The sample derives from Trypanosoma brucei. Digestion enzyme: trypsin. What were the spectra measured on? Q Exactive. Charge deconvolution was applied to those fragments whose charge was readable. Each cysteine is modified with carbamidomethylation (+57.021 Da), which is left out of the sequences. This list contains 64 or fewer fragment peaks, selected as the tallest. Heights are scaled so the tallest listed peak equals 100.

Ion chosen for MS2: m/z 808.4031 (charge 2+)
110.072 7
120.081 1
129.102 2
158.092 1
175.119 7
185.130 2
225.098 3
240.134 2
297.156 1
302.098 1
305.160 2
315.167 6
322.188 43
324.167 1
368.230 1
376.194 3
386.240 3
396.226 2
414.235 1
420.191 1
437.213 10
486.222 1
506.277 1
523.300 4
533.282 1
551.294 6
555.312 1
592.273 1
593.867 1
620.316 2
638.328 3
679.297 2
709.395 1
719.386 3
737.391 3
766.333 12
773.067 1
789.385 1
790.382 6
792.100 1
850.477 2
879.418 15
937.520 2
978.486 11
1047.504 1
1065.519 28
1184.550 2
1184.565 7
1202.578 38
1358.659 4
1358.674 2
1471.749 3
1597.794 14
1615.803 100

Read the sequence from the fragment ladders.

The 2+ precursor ion, m/z 808.4031, has neutral mass 1614.792 Da.

In the y series, reading runs from the C-terminus and begins at water plus a proton (19.018):
y1 175.119: +156.101 = R
y3 376.194: +201.075 = maybe N + S; order not shown
y5 592.273: +216.079 = maybe D + T, or E + S; order not shown
y6 679.297: +87.024 = S
y7 766.333: +87.036 = S
y8 879.418: +113.085 = L/I
y9 978.486: +99.068 = V
y10 1065.519: +87.033 = S
y11 1202.578: +137.059 = H
y13 1358.659: +156.081 = maybe G + V; order not shown
y14 1471.749: +113.090 = L/I
Final y -> MH+: 144.05 = maybe G + S; order not shown

We read the b series from the N-terminus, starting from a proton (1.007):
b? 315.167: +314.160 = maybe K + W; order not shown
b? 414.235: +99.068 = V
b? 551.294: +137.059 = H
b? 638.328: +87.034 = S
b? 737.391: +99.063 = V
b? 850.477: +113.086 = L/I
b? 937.520: +87.043 = S

Given the precursor mass, the b ion at 315.167 and the y ion at 1358.659 break bonds that are 57.02 apart: G

These singly charged ions give only part of the sequence: [144.05]LGVHSVLSS[216.079][201.075]R. I and L are not distinguished.

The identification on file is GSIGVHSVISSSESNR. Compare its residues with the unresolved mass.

The gap of 144.05 is GS, calculated 144.053.
The gap of 216.079 is SE, calculated 216.075.
The gap of 201.075 is SN, calculated 201.075.
Its calculated mass is 1614.796 Da, and the precursor gives 1614.792.

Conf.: 0.99
Annotation:
ion	m/z
y1	175.119
y3	376.194
y5	592.273
y6	679.297
y7	766.333
y8	879.418
y9	978.486
y10	1065.519
y11	1202.578
y13	1358.659
y14	1471.749
b4	315.167
b5	414.235
b6	551.294
b7	638.328
b8	737.391
b9	850.477
b10	937.520
y1-NH3	158.092
y10-H2O	1047.504
y11-H2O	1184.565
b3-H2O	240.134
b4-H2O	297.156
b5-H2O	396.226
b6-H2O	533.282
b7-H2O	620.316
b8-H2O	719.386
a5	386.240
a6	523.300
a8	709.395
p	1615.803
HS internal	225.098
VHS internal	324.167
immonium H	110.072